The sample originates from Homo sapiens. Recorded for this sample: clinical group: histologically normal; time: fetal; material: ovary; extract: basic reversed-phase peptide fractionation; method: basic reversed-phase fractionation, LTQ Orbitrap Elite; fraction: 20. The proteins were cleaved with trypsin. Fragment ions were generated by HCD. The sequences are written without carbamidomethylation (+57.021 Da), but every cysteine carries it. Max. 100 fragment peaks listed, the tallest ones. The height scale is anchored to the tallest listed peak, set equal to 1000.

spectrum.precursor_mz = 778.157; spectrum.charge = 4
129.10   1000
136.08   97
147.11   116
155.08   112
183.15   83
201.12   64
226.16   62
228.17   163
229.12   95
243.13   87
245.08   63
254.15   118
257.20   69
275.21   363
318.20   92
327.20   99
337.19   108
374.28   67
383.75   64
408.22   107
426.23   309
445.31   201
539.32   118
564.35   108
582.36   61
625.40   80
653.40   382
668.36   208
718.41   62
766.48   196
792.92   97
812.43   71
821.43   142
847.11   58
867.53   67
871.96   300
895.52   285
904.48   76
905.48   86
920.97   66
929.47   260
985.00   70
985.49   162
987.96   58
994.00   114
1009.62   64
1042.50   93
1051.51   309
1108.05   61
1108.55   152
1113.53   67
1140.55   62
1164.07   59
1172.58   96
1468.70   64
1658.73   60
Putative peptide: KVPGVTAIELDEDTGTFRIYGESADAVKK
Confidence: 0.99
Next best: none close
Modified residues: none
Chemical formula: C137H221N35O47
Monoisotopic mass: 3108.5979 Da
Organism: Homo sapiens
Precursor neutral mass: 3108.599 Da
Order taken from the database: K1-V2, P3-T6, T16-Y20, G21-E22, S23-D25
Peak assignments: 129.10 y1-H2O | 136.08 immonium Y | 147.11 y1 | 155.08 PG internal | 201.12 VT internal | 228.17 b2 | 229.12 LD internal | 243.13 IE internal | 245.08 DE internal | 254.15 VPG internal | 257.20 y2-H2O | 275.21 y2 | 318.20 b7-H2O 2+ | 327.20 b7 2+ | 374.28 y3 | 383.75 b8 2+ | 426.23 PGVTA internal | 445.31 y4 | 539.32 PGVTAI internal | 564.35 b6-H2O | 582.36 b6 | 625.40 a7 | 653.40 b7 | 718.41 y7 | 766.48 b8 | 792.92 y14 2+ | 812.43 y15-H2O 2+ | 821.43 y15 2+ | 867.53 a9 | 871.96 y16 2+ | 895.52 b9 | 904.48 y9 | 905.48 y9 M+1 | 920.97 y17-NH3 2+ | 929.47 y17 2+ | 985.00 y18-H2O 2+ | 985.49 y18-NH3 2+ | 994.00 y18 2+ | 1042.50 y19-H2O 2+ | 1051.51 y19 2+ | 1108.05 y20 2+ | 1108.55 y20 2+ M+1 | 1164.07 y21-NH3 2+ | 1172.58 y21 2+